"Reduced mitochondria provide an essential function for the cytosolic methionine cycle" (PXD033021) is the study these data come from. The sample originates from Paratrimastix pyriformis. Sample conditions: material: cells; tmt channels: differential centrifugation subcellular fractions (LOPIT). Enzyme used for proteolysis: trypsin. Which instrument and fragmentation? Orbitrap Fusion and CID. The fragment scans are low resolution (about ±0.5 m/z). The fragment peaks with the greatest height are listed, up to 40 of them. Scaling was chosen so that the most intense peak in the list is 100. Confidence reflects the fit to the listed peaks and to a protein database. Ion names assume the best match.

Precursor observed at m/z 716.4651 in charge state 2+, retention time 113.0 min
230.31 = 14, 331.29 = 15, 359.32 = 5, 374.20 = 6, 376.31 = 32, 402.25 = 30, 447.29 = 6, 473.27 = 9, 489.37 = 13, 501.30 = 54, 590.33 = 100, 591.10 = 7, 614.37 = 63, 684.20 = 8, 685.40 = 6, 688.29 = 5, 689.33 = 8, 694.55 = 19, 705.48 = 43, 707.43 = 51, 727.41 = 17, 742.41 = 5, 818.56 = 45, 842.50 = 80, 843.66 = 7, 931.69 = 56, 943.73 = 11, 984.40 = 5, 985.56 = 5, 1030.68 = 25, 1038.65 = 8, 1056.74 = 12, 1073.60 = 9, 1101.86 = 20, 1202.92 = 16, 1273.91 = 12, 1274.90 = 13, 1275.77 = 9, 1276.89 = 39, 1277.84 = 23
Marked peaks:
mz,ion
376.31,y1
489.37,y2
590.33,y3
705.48,y4
818.56,y5
931.69,y6
1030.68,y7
1101.86,y8
331.29,b1
402.25,b2
501.30,b3
614.37,b4
727.41,b5
842.50,b6
943.73,b7
1056.74,b8
359.32,y1-NH3
688.29,y4-NH3
1038.65,b8-H2O
374.20,a2
473.27,a3
707.43,prec-H2O++
843.66,b6 13C
Sequences that fit:
1. [TMT6plex]-TAVLIDTLK[TMT6plex]: 0.99
Modifications: a TMT 6/10/11-plex tag on the N-terminus and a TMT 6/10/11-plex tag on K9
Formula: C60[13C]8H120N12[15N]2O18
Monoisotopic mass: 1430.9114 Da
Explained intensity: 78%
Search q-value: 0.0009
Source protein: Adenosylhomocysteinase (PAPYR_7721, A0ABQ8UEP3)
Residues: 58-66
Taxon: Paratrimastix pyriformis